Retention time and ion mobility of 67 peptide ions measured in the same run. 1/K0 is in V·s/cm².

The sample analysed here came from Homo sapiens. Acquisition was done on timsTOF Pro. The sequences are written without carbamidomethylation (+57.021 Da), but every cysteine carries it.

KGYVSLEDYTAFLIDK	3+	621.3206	82.3	0.910
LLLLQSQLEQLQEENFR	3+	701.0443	89.4	0.962
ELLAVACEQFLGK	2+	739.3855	73.1	1.048
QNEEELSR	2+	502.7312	15.0	0.851
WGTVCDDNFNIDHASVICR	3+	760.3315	62.6	0.940
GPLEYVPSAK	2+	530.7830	44.8	0.876
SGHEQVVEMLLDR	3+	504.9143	59.4	0.800
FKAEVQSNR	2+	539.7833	15.6	0.883
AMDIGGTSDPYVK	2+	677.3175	45.7	0.995
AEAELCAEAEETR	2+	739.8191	34.1	0.990
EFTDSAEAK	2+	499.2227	20.6	0.858
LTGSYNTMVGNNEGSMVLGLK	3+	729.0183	69.8	0.965
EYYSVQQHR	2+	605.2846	19.9	0.916
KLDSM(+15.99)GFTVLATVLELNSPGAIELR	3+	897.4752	103.4	1.003
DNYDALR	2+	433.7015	28.4	0.786
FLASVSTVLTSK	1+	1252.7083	62.7	0.851
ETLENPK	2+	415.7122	15.2	0.788
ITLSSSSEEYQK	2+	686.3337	33.0	0.969
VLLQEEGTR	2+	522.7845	30.2	0.860
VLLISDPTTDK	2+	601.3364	50.7	0.940
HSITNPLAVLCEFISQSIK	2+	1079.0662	109.0	1.294
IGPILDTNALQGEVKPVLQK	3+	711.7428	72.2	0.999
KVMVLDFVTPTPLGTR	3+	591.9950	75.5	0.858
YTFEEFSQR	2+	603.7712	48.0	0.912
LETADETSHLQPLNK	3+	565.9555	38.2	0.859
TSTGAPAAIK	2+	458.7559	20.3	0.788
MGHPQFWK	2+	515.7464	33.8	0.857
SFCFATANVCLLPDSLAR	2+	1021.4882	89.1	1.189
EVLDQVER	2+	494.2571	32.6	0.844
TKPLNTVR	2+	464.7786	5.8	0.820
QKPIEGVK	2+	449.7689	4.5	0.817
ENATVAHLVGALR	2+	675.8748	52.9	1.000
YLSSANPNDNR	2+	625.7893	21.7	0.912
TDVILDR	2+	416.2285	33.0	0.782
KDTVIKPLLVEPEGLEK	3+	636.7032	56.0	0.964
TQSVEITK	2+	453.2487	20.5	0.791
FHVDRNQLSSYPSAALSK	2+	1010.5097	51.2	1.166
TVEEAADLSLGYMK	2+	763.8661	62.5	1.099
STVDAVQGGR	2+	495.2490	18.3	0.811
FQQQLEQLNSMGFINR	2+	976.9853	71.2	1.175
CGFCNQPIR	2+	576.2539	30.9	0.889
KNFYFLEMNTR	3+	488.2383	56.9	0.795
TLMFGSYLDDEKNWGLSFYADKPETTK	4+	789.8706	86.1	1.019
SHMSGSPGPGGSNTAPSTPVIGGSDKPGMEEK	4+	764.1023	38.1	1.004
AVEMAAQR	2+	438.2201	17.2	0.789
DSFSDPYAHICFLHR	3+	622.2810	63.2	0.877
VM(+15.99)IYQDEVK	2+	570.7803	35.2	0.903
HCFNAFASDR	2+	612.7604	28.9	0.926
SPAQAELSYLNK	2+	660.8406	46.2	0.955
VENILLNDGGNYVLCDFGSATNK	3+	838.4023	84.8	0.967
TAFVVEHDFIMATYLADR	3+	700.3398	84.1	0.973
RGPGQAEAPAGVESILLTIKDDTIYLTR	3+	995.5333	100.5	1.135
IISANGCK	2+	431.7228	13.5	0.794
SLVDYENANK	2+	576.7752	33.8	0.885
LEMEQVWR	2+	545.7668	53.5	0.857
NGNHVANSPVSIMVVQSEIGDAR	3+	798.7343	64.4	1.054
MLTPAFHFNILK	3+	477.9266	74.2	0.823
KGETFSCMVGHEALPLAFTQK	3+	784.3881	65.8	0.992
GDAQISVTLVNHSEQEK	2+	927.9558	40.6	1.172
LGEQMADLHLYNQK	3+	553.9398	51.9	0.870
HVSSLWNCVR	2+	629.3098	38.6	0.929
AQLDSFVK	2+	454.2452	40.8	0.826
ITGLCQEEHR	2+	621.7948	21.2	0.921
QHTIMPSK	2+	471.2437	13.1	0.815
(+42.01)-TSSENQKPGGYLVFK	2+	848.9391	83.9	1.084
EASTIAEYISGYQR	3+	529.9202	62.0	0.812
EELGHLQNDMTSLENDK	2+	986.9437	51.6	1.162